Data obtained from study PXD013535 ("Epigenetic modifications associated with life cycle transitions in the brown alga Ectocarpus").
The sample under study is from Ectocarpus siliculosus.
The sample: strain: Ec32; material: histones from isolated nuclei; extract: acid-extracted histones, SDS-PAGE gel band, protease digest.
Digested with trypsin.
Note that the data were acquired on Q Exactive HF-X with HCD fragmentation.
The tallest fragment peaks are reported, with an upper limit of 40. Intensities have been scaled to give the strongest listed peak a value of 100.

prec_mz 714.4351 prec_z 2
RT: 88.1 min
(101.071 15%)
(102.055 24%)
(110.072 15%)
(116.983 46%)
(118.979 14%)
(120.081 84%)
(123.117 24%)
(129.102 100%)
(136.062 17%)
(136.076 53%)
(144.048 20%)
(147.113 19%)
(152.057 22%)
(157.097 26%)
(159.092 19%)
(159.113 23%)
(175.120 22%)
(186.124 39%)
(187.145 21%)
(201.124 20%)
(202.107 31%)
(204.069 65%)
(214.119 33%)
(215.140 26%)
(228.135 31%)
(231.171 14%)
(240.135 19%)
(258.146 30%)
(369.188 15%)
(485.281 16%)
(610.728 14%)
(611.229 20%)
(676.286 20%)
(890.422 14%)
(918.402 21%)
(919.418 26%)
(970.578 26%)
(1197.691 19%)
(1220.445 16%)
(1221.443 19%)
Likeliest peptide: GVTLNKPFLLNVL (60%)
Peak identities: 231.171 (y2), 157.097 (b2), 258.146 (b3), 485.281 (b5), 970.578 (b9), 1197.691 (b11), 240.135 (b3-H2O), 129.102 (a2), 120.081 (immonium F)